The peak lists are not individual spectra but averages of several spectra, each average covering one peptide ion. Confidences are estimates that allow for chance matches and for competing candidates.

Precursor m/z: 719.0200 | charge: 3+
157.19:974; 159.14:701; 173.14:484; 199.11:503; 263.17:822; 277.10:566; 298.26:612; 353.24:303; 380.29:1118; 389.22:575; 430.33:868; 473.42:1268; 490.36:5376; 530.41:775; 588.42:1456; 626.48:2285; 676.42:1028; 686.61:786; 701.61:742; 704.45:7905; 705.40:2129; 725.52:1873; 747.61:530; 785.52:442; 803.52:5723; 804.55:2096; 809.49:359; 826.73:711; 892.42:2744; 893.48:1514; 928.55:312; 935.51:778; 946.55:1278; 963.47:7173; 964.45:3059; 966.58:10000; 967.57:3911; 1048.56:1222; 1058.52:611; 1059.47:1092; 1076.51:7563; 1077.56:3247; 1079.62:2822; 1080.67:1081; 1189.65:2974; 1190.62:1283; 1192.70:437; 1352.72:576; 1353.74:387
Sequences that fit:
  HYFNNTDALIYVVDSLDR (0.99)
Molecular formula: C97H143N25O31
Calculated monoisotopic mass: 2154.0382 Da
Explained intensity: 83%
Bond coverage: 9 of 17
Peaks accounted for: y1-18 at 157.19, b6-18^2+ at 380.29, b6^2+ at 389.22, b3-18 at 430.33, b8-18^2+ or y4-17 at 473.42, y4 at 490.36, b5 at 676.42, y6 at 704.45, y6 isotope at 705.40, y7-18 at 785.52, y7 at 803.52, y7 isotope at 804.55, b7 at 892.42, b7 isotope at 893.48, a8 at 935.51, b8 at 963.47, b8 isotope at 964.45, y8 at 966.58, y8 isotope at 967.57, a9 at 1048.56, b9-18 at 1058.52, b9 at 1076.51, b9 isotope at 1077.56, y9 at 1079.62, y9 isotope at 1080.67, b10 at 1189.65, b10 isotope at 1190.62, y10 at 1192.70, b11 at 1352.72, b11 isotope at 1353.74

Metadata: Sample: Zea mays. Fragmented by HCD. Low-resolution MS/MS; allow 0.5 m/z on fragment masses.